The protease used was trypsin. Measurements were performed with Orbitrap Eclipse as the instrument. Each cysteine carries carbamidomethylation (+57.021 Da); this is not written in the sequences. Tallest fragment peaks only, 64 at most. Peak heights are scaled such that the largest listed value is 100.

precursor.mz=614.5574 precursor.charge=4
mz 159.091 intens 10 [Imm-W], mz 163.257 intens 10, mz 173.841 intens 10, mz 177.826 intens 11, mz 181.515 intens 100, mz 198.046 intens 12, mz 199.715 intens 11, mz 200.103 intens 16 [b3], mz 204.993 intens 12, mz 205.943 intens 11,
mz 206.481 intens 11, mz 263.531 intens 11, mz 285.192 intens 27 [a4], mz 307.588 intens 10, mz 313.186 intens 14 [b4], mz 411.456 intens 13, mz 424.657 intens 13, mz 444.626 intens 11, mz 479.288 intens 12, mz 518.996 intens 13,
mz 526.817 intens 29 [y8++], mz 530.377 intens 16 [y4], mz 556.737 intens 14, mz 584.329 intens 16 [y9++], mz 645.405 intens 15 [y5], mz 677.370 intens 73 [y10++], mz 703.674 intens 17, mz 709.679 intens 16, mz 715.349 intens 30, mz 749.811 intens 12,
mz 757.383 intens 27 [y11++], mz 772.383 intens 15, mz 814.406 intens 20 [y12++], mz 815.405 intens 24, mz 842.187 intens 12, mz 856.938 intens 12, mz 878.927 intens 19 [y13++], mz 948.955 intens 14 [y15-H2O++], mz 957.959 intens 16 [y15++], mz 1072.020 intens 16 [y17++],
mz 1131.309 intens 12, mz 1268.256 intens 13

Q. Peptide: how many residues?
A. Residues: 21.

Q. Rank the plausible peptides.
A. AAGILDSAENCWDFFIDKVRK (99%)

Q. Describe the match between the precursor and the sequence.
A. The error is +0.1 ppm, given a calculated m/z of 614.5573.

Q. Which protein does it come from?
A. Dynein beta chain, flagellar outer arm (ODA4, Q39565), residues 2981 to 3001 (not unique: other genes encoding it, 1).

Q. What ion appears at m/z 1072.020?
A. That's y17++ at m/z 1072.020, in other words the last 17 residues (LDSAENCWDFFIDKVRK), charge 2+.

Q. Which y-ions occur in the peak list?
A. y4, y5, y8, y9, y10, y11, y12, y13, y15 and y17.